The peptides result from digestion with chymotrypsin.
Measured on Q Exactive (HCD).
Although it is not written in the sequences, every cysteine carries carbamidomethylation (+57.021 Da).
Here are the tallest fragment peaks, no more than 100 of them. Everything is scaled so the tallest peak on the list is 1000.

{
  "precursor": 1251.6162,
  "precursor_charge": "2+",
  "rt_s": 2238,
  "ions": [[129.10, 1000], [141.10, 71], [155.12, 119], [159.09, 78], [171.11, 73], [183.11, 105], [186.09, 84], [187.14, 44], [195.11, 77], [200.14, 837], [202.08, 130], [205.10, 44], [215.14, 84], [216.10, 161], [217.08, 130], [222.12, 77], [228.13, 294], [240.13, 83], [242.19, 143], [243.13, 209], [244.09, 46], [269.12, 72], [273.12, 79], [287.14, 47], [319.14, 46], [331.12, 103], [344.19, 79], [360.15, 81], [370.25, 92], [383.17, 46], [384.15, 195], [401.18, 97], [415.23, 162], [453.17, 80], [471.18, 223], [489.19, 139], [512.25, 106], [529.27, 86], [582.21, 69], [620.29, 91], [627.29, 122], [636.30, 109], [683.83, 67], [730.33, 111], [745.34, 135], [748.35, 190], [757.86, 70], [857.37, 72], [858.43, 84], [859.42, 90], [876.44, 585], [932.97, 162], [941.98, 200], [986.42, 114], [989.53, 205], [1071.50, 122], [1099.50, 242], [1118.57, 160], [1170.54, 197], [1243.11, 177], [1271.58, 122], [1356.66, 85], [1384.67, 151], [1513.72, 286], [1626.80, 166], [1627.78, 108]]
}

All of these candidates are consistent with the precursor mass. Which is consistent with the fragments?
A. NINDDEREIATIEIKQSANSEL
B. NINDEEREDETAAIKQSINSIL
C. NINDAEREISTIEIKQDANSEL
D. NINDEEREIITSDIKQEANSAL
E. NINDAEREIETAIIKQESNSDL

(A)
Matched b and y ion counts: 16 for A, 1 for B, 2 for C, 1 for D and 2 for E.

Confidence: very high, 99%
Fragment matches:
620.29  y6+
748.35  y7+
876.44  y8+
989.53  y9+
1118.57  y10+
228.13  b2+
857.37  b7+
986.42  b8+
1099.50  b9+
1170.54  b10+
1271.58  b11+
636.30  b11++
1384.67  b12+
1513.72  b13+
1626.80  b14+
941.98  b16++
243.13  y2-H2O+
730.33  y7-H2O+
858.43  y8-H2O+
859.42  y8-NH3+
627.29  b11-H2O++
683.83  b12-H2O++
932.97  b16-H2O++
200.14  a2+
1071.50  a9+
1243.11  p-NH3++
186.09  internal-AN
187.14  internal-TI-CO
202.08  internal-NS
215.14  internal-TI
216.10  internal-QS
217.08  internal-SE
242.19  internal-IK
269.12  internal-QSA-H2O
273.12  internal-SAN
287.14  internal-QSA
331.12  internal-NSE
344.19  internal-KQS
360.15  internal-SANS
370.25  internal-IKQ
383.17  internal-DER-H2O
401.18  internal-DER